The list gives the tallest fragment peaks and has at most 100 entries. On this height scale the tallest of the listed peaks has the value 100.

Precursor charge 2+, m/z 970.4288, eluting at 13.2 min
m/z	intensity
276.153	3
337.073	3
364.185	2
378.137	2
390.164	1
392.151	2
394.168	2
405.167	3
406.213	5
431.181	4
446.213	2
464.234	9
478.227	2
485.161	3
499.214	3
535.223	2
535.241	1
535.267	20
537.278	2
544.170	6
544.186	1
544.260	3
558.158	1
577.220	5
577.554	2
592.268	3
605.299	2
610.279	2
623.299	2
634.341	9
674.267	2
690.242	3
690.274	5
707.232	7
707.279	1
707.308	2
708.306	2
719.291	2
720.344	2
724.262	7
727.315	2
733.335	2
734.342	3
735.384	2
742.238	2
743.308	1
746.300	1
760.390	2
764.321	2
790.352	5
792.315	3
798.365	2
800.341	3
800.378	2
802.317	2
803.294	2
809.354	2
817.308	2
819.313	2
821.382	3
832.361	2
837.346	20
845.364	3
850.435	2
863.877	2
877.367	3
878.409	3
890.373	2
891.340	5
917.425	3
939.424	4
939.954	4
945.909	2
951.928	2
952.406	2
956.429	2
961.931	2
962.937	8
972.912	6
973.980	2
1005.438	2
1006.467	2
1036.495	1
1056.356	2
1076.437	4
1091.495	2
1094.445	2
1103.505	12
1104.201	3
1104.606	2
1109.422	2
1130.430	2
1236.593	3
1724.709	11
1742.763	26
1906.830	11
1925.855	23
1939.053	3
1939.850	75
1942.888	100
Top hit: W[+31.9898]QTEM[+15.9949]LPAGGTDAGAMQK
Match confidence: 0.35
Neutral mass: 1938.843 Da
What each peak is: 406.213 y3; 720.344 y7; 821.382 y8; 878.409 y9; 1006.467 y11; 1103.505 y12; 577.220 b4; 724.262 b5; 837.346 b6; 1005.438 b8; 917.425 y10-H2O; 707.232 b5-NH3; 809.354 a6; 961.931 precursor-NH3²⁺; 1939.850 precursor

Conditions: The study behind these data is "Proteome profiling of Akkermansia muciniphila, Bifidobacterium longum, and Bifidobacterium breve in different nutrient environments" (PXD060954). Sampled organism(s): Akkermansia muciniphila ATCC BAA-835. Proteins were digested with trypsin. The data come from timsTOF Pro.